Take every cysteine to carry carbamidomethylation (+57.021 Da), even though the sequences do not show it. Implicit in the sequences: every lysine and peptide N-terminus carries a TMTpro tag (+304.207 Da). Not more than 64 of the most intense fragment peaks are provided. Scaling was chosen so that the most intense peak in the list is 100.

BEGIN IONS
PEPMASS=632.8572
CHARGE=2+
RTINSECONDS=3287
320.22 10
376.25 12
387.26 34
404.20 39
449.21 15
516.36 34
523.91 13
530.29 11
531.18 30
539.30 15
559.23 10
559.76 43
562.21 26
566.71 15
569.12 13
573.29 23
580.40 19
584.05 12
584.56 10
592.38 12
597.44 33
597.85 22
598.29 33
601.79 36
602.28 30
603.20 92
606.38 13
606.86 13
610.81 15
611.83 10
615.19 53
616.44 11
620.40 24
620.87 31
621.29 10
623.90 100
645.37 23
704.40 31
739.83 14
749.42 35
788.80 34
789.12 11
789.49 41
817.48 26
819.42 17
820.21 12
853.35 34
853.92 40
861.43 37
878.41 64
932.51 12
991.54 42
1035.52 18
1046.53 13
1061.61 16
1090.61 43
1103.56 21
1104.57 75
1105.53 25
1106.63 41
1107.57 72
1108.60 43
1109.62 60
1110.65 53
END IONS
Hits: {"VSEEEIVR": 0.99}
Calculated monoisotopic mass: 1263.6995 Da | Backbone bonds with an ion: 6 of 7 | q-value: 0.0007 | Protein match: Putative calcium binding protein (KY5_3550c, A0A291QAI0) | Neutral mass: 1263.700 Da
Peak annotations: [(623.90, "prec-H2O 2+"), (878.41, "b5"), (1090.61, "b7"), (991.54, "b6"), (404.20, "b1"), (861.43, "y7"), (749.42, "b4"), (516.36, "y4"), (387.26, "y3"), (620.40, "b3"), (645.37, "y5"), (592.38, "a3"), (376.25, "a1")]

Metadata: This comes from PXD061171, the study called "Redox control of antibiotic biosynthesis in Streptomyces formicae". The sample comes from Streptomyces formicae. The sample: material: whole-cell biomass; medium: SFM agar; time: 5 days growth. Proteolysis was carried out with trypsin. Mass spectrometer: Orbitrap Eclipse. Fragmentation method: CID. Fragment masses are of low resolution, good to about 0.5 m/z.